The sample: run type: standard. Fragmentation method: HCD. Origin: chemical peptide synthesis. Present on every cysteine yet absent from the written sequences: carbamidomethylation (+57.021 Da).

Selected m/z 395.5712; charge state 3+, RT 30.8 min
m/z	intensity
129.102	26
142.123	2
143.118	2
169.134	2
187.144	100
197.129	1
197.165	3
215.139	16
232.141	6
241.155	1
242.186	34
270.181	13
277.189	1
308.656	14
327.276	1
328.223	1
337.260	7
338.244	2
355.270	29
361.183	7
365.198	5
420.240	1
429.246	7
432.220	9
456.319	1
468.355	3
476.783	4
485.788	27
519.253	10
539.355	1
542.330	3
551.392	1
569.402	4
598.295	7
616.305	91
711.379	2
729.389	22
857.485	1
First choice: TILKIPSAEGR [confident, 99%]
Modifications: none
Molecular formula: C52H93N15O16
Calculated monoisotopic mass: 1183.6925 Da
Cleavages seen: 9 of 10
Observed mass: 1183.692 Da
Order not shown by the fragments: G10-R11
Marked peaks:
a2: 187.144
y6: 616.305
internal-LK: 242.186
internal-ILK: 355.270
y9^2+: 485.788
y7: 729.389
b2: 215.139
y6^2+: 308.656
y5: 519.253
y4: 432.220
y8^2+: 429.246
y6-H2O: 598.295
y3: 361.183
y2: 232.141
y7^2+: 365.198
y9-H2O^2+: 476.783
b5: 569.402
y10^2+: 542.330
internal-ILKI: 468.355
y7-H2O: 711.379
b2-H2O: 197.129
b4: 456.319
b5-H2O: 551.392
b3: 328.223
y8-H2O^2+: 420.240
y8: 857.485